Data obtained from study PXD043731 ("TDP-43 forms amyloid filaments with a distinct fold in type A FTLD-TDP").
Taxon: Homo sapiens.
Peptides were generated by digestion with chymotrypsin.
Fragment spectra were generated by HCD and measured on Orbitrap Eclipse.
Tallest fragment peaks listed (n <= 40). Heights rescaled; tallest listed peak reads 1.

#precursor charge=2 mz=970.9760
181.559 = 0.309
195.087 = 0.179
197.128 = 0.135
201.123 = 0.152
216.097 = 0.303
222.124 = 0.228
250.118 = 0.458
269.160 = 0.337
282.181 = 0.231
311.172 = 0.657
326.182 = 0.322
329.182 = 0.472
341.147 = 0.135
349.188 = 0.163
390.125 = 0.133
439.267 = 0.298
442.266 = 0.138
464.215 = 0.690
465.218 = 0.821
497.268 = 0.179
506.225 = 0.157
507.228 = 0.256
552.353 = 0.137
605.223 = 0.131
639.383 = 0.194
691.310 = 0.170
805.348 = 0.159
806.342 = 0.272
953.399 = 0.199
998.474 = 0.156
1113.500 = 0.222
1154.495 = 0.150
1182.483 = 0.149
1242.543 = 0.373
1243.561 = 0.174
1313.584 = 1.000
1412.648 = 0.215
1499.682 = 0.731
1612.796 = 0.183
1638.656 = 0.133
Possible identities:
* ISQISVAEDDDESLLGHL - confident
Mods: none
Formula: C82H133N21O33
Monoisotopic mass: 1939.9375 Da
Explained intensity: 51%
Backbone bonds with an ion: 13 of 17
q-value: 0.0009
From protein: Adenosine 5'-monophosphoramidase HINT1 (HINT1, P49773)
Protein's organism: Homo sapiens
Measured neutral mass: 1939.937 Da
Residues whose order the peaks leave open: I1-S2, D10-E12, H17-L18
Interpreted peaks:
internal GH: 195.087
b2: 201.123
internal SQ: 216.097
y2: 269.160
b3-H2O: 311.172
y3: 326.182
b3: 329.182
y4: 439.267
b4: 442.266
y5: 552.353
y6: 639.383
y9: 998.474
y10: 1113.500
y11: 1242.543
y12: 1313.584
y13: 1412.648
y14: 1499.682